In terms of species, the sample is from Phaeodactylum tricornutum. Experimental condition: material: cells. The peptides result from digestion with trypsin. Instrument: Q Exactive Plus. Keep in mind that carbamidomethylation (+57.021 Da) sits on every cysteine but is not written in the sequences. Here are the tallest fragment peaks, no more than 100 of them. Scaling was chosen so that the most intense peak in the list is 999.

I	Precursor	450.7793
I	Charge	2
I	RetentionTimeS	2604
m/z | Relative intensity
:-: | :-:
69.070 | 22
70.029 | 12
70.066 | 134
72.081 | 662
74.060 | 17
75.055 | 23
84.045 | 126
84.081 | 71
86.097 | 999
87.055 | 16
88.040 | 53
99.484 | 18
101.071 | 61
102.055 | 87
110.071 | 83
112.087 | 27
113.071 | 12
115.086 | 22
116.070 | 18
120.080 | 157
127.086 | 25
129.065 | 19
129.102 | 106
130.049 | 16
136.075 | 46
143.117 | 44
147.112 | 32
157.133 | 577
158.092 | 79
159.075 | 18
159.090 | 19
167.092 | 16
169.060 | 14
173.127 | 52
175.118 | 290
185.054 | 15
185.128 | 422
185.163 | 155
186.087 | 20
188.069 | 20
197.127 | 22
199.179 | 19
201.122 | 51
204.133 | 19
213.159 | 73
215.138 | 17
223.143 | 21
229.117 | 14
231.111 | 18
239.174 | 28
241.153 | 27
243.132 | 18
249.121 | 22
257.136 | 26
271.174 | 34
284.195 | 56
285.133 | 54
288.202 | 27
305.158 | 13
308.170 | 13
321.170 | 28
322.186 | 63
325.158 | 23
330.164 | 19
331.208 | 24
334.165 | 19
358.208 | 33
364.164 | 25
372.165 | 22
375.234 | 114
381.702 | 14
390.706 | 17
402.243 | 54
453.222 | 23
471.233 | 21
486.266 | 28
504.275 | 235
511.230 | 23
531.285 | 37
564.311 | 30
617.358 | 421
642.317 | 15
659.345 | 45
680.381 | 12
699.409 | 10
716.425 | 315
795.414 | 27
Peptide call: ALVLESLR
Match probability: 99%
Lower-ranked matches: nothing close
Theoretical neutral mass: 899.5440 Da
Error: +0.0 ppm
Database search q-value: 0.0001
Protein match: SEC7 domain-containing protein (PTTT1_LOCUS9206, A0A8J9T0E8)
Position in protein: 35-42
Measured neutral mass: 899.544 Da
Stretches of unproven order: A1-L2
Peak labels: 72.08 imm(V), 84.05 imm(E-H2O), 86.10 imm(L/I), 102.06 imm(E), 112.09 imm(R-NH3), 157.13 a2+, 158.09 y1-NH3+, 173.13 int SL-CO, 175.12 y1+, 185.13 b2+, 185.16 int LV-CO, 201.12 int SL, 213.16 int LV, 215.14 int LE-CO, 243.13 int LE, 271.17 y2-NH3+, 284.20 b3+, 288.20 y2+, 330.16 int LES, 358.21 y3-NH3+, 375.23 y3+, 486.27 y4-H2O+, 504.28 y4+, 617.36 y5+, 716.43 y6+